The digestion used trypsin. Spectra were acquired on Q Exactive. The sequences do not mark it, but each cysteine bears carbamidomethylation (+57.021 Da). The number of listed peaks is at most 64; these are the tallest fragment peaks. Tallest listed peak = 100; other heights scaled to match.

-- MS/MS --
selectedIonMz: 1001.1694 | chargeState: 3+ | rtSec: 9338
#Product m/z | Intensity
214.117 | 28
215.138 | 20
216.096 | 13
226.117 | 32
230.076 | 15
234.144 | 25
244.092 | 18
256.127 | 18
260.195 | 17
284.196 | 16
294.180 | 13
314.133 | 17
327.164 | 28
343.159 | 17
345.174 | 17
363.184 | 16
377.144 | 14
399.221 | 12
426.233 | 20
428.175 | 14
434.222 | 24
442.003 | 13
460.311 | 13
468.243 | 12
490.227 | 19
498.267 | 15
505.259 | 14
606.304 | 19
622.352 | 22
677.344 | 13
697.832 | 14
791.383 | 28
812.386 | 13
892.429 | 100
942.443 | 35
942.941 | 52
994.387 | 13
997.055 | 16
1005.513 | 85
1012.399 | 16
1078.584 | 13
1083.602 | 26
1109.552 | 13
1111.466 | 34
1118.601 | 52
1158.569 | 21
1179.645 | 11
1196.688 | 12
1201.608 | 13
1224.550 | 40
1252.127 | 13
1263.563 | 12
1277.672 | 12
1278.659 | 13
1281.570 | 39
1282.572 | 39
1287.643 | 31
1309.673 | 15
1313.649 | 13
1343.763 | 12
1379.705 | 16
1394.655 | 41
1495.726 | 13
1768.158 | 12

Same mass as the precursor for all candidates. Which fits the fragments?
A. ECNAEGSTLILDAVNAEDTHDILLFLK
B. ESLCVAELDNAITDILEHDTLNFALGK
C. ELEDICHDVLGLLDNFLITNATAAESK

C
Matching b and y ions: 1 for A, 0 for B and 19 for C.

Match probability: 99%
Interpreted peaks:
ion	m/z
y9	892.429
y10	1005.513
y11	1118.601
b16^2+ isotope	942.941
b12	1394.655
b10	1224.550
b11 isotope	1282.572
b11	1281.570
b16^2+	942.443
b9	1111.466
y8	791.383
y2	234.144
y4	434.222
a2	215.138
internal LDNF	490.227
y6	606.304
y3-H2O	345.174
internal LDN	343.159
y13	1379.705
b8	1012.399
y3	363.184
internal LGL	284.196
internal DN	230.076
b12^2+	697.832
internal DNF	377.144
y5	505.259
b8-H2O	994.387
y22^2+	1201.608
internal TN	216.096
y7	677.344
b11-H2O	1263.563
internal GLLD	399.221